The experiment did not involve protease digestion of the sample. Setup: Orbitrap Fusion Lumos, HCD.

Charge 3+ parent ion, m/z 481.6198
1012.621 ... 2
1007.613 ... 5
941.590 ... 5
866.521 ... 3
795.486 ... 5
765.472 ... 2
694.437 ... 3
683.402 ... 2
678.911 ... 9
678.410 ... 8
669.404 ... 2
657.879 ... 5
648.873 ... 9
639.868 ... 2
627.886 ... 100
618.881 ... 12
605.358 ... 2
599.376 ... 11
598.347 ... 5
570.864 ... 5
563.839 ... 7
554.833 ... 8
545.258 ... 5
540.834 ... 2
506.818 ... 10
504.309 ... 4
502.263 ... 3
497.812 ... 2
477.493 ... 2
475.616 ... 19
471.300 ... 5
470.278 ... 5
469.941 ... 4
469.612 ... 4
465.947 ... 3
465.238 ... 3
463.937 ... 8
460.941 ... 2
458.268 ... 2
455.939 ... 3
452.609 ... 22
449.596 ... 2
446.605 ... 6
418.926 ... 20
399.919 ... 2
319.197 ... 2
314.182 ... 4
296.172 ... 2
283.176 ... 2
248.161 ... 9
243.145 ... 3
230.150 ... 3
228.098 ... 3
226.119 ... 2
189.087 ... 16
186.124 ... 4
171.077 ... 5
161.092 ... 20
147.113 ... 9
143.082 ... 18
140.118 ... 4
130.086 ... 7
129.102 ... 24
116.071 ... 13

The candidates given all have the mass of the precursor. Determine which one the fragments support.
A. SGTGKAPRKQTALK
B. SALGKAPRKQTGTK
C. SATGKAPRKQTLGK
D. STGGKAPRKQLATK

Candidate D. Match counts for b and y ions: 10 for A, 6 for B, 3 for C and 15 for D.

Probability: 99%
Fragment matches: y_1 (147.113), y_2 (248.161), y_3 (319.197), y_8 (941.590), y_8++ (471.300), y_9 (1012.621), y_9++ (506.818), y_10++ (570.864), y_11++ (599.376), y_11+++ (399.919), y_12++ (627.886), y_12+++ (418.926), y_13++ (678.410), y_13+++ (452.609), b_2 (189.087), b_6 (502.263), b_12++ (598.347), b_13++ (648.873), y_1-H2O (129.102), y_1-NH3 (130.086), y_2-H2O (230.150), y_2-NH3++ (116.071), y_9-H2O++ (497.812), y_12-H2O++ (618.881), y_13-H2O++ (669.404), b_2-H2O (171.077), b_3-H2O (228.098), b_13-H2O++ (639.868), a_2 (161.092), prec-H2O+++ (475.616), int GK (186.124), int GGK (243.145), int GGKA (314.182), int PRKQLA (694.437), y_13++ 13C (678.911)